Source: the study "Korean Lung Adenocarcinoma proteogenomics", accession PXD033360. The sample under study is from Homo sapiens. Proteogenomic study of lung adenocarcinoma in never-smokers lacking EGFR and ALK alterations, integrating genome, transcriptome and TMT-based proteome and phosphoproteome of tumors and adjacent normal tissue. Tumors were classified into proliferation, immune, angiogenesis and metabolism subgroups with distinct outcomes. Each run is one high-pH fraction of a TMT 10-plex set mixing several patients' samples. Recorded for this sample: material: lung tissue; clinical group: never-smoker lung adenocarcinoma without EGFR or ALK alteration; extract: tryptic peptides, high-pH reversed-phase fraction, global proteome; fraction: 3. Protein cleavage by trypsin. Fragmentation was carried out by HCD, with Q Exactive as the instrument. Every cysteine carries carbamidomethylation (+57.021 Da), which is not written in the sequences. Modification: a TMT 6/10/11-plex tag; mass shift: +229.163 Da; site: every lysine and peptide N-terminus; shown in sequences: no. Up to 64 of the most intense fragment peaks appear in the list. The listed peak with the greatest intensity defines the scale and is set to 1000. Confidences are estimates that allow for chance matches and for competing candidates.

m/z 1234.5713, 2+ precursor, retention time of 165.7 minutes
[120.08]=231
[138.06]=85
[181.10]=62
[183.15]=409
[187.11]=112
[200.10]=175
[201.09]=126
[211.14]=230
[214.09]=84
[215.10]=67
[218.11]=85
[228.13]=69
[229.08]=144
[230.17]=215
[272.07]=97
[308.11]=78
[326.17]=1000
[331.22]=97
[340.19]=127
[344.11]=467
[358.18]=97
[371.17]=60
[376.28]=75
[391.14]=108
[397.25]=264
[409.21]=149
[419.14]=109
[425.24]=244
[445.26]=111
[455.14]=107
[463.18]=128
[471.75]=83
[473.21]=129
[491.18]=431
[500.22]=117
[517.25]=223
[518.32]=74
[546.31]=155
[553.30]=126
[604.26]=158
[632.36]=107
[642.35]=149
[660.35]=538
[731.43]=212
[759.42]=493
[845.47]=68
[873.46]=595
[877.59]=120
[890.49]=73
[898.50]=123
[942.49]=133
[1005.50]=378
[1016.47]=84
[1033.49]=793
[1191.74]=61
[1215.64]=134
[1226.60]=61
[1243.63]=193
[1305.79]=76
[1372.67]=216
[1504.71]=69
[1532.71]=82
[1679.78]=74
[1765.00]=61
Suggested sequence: TNTNVNCPIECFM[Oxidation]PLDVQA
Match confidence: 0.95
PTMs: oxidation on M13
Elemental formula: C101[13C]4H167N26[15N]O35S3
Monoisotopic mass: 2467.1385 Da
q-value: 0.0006
Protein match: Fibronectin (FN1, P02751)
Precursor neutral mass: 2467.128 Da
Specificity: one end was not made by the enzyme
Stretches of unproven order: P8-I9, P14-V17, Q18-A19
Fragment ions: 326.17 internal PLD, 1033.49 b7, 873.46 b6, 660.35 b4, 759.42 b5, 1005.50 a7, 425.24 internal PLDV, 120.08 imm(F), 1372.67 b10, 230.17 tag ion, 731.43 a5, 1243.63 b9, 200.10 y2-H2O, 546.31 b3, 642.35 y6, 1215.64 a9, 473.21 internal M[Oxidation]PLD, 340.19 internal PIE, 553.30 internal PLDVQ, 201.09 y2-NH3, 500.22 internal CPIE, 445.26 b2, 455.14 internal CFM[Oxidation], 632.36 a4, 358.18 internal M[Oxidation]PL, 331.22 b1, 218.11 y2, 1016.47 b7-NH3, 1532.71 b11, 518.32 a3, 1679.78 b12, 1504.71 a11, 845.47 a6, 1226.60 b9-NH3, 371.17 internal CPI